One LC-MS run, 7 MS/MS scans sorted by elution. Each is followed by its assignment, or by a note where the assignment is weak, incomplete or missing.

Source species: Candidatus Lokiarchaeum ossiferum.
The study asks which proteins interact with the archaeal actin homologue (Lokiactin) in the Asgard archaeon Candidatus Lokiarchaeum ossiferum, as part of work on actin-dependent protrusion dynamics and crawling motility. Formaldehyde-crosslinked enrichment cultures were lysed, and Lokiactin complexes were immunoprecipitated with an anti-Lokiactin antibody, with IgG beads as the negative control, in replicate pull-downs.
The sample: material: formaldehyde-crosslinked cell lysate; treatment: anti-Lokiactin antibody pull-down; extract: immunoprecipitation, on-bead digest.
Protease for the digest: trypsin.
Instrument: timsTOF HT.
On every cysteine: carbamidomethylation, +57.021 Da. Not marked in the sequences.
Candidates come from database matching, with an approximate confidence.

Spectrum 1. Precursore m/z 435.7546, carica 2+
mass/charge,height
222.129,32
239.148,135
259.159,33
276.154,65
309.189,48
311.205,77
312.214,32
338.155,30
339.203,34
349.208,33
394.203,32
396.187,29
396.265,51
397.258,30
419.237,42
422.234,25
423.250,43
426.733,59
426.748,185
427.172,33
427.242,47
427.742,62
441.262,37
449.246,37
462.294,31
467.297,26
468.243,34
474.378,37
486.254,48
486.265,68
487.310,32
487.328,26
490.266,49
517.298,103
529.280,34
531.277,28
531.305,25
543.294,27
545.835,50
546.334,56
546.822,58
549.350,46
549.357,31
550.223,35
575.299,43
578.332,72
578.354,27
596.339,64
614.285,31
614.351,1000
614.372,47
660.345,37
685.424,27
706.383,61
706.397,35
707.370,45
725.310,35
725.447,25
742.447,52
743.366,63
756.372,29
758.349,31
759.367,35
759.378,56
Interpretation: QKPGAIEK [0.95]
Precursor error: -2.8 ppm
Labelled peaks: y4-NH3 2+ (222.129) | b2-H2O (239.148) | y2 (276.154) | internal-PGAI (339.203) | b4-NH3 (394.203) | parent-H2O 2+ (426.748) | parent-NH3 2+ (427.242) | internal-PGAIE (468.243) | y5 (517.298) | b6-NH3 (578.332) | y6-H2O (596.339) | y6 (614.351) | b7-H2O (706.383) | b7-NH3 (707.370) | y7 (742.447)

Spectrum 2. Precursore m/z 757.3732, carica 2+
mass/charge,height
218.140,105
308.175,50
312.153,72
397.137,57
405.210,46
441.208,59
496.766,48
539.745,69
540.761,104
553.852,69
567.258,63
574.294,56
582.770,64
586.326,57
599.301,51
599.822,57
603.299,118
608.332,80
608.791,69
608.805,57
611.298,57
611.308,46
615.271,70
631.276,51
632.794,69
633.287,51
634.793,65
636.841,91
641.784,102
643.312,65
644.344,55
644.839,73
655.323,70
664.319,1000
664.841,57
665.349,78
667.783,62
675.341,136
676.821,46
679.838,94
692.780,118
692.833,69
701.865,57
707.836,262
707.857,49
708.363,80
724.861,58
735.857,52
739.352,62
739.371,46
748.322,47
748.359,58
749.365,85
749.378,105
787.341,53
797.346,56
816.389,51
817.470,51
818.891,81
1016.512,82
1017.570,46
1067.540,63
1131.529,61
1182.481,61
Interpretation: VSPVDGGYKFEGMK [0.90]
Precursor error: +2.4 ppm
Labelled peaks: internal-PVD (312.153) | internal-KFE (405.210) | y12-H2O 2+ (655.323) | y12 2+ (664.319) | y13 2+ (707.836) | y6 (739.371) | parent-H2O 2+ (748.359) | y10 (1131.529)

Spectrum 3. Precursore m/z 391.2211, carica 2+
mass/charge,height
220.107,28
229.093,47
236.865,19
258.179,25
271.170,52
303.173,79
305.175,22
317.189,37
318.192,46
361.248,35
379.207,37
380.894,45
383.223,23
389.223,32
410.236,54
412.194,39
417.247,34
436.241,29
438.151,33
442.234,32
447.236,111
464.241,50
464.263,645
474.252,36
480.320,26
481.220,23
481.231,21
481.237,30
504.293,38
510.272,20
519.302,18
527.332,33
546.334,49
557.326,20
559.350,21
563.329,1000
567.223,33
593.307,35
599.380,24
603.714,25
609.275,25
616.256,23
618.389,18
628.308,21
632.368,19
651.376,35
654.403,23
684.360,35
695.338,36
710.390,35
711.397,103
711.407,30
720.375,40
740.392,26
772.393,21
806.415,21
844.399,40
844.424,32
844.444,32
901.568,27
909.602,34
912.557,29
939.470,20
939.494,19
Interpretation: AFVFAAR [0.80]
Labelled peaks: y3 (317.189) | b4-H2O (447.236) | y4 (464.263) | y5 (563.329) | y6 (710.390)

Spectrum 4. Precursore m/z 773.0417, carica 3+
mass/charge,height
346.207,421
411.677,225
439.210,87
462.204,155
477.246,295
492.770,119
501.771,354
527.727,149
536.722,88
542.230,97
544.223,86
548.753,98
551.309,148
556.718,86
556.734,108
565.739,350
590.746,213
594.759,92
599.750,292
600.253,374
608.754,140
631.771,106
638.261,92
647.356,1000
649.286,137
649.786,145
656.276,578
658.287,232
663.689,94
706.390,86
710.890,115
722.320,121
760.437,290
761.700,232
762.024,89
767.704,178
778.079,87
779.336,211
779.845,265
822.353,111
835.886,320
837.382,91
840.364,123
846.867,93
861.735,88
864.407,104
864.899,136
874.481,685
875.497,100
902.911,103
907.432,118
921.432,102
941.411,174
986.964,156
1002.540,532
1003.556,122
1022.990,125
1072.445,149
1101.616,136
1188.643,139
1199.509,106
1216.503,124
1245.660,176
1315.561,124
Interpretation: EHGAFNPSTMGSVQNIGLMAQK [0.99]
Precursor error: +1.8 ppm
Labelled peaks: y3 (346.207) | b8-H2O 2+ (411.677) | b9-H2O 2+ (462.204) | y4 (477.246) | y9 2+ (501.771) | b10-H2O 2+ (527.727) | b10 2+ (536.722) | b5 (542.230) | y10 2+ (551.309) | b11-NH3 2+ (556.734) | b12-H2O 2+ (599.750) | b12-NH3 2+ (600.253) | b12 2+ (608.754) | b6-H2O (638.261) | y6 (647.356) | b13-H2O 2+ (649.286) | b13-NH3 2+ (649.786) | b6 (656.276) | b13 2+ (658.287) | b14 2+ (722.320) | y7 (760.437) | b15 2+ (779.336) | b15 2+ 13C (779.845) | b8-H2O (822.353) | b16 2+ (835.886) | b8 (840.364) | b17 2+ (864.407) | y8 (874.481) | b9 (941.411) | y9 (1002.540) | b10 (1072.445) | y10 (1101.616) | y11 (1188.643) | b12 (1216.503) | y12 (1245.660) | b13 (1315.561)

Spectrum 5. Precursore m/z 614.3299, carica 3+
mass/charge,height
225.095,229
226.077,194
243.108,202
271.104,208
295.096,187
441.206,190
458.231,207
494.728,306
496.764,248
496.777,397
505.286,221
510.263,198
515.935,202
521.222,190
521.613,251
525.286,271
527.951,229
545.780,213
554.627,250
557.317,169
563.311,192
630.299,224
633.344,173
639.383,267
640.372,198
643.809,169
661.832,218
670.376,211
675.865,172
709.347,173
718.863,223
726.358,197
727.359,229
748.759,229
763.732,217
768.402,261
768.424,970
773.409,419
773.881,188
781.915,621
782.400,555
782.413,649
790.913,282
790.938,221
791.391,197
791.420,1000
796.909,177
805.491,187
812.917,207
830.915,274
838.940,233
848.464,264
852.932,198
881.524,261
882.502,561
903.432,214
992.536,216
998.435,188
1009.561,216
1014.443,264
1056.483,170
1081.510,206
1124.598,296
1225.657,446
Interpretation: FIQNLTDQLEEHLIK [0.99]
Precursor error: -2.8 ppm
Labelled peaks: y8-NH3 2+ (496.777) | y8 2+ (505.286) | y5 (639.383) | b12-NH3 2+ (726.358) | y6 (768.424) | y13-H2O 2+ (781.915) | b13-H2O 2+ (782.400) | y13-H2O 2+ 13C (782.413) | y13 2+ (790.913) | b13 2+ (791.391) | b14-H2O 2+ (838.940) | y7 (881.524) | y8-NH3 (992.536) | y8 (1009.561) | y9 (1124.598) | y10 (1225.657)

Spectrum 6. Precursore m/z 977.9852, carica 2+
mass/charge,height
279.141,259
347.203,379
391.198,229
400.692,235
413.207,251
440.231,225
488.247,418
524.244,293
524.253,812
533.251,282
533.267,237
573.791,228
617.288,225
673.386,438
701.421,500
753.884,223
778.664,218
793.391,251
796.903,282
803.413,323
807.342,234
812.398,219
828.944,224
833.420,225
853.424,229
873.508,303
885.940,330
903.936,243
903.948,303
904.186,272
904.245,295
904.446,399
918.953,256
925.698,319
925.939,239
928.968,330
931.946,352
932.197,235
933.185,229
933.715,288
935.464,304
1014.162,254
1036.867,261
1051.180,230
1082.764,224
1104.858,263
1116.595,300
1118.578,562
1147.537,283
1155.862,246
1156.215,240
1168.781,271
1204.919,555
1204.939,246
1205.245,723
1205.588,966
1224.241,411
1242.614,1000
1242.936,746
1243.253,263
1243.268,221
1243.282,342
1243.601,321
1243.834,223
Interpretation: SVFDENFQDATLQLTAR [0.90]
Precursor error: +6.5 ppm
Labelled peaks: y3 (347.203) | y6 (701.421) | y13 2+ (753.884) | y8 (873.508) | y16-NH3 2+ (925.939) | y10 (1116.595)

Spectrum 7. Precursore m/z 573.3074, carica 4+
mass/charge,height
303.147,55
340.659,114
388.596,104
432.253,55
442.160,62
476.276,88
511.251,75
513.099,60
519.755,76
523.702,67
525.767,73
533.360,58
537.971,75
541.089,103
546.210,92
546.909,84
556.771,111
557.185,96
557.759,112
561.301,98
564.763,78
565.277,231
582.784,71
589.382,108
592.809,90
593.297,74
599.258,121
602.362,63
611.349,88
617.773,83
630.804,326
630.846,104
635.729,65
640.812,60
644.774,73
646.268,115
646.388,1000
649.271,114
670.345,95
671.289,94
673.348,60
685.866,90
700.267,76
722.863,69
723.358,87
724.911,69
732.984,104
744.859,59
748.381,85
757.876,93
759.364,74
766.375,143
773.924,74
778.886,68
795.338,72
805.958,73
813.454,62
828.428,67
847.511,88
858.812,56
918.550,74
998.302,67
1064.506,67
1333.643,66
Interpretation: KETKPEDFPGMIASIGILTSR [0.90]
Precursor error: -1.5 ppm
Labelled peaks: y4 (476.276) | b14 3+ (511.251) | b10-NH3 2+ (556.771) | b10 2+ (565.277) | b11 2+ (630.804) | y6 (646.388) | b13 2+ (722.863) | b13 2+ 13C (723.358) | b14 2+ (766.375)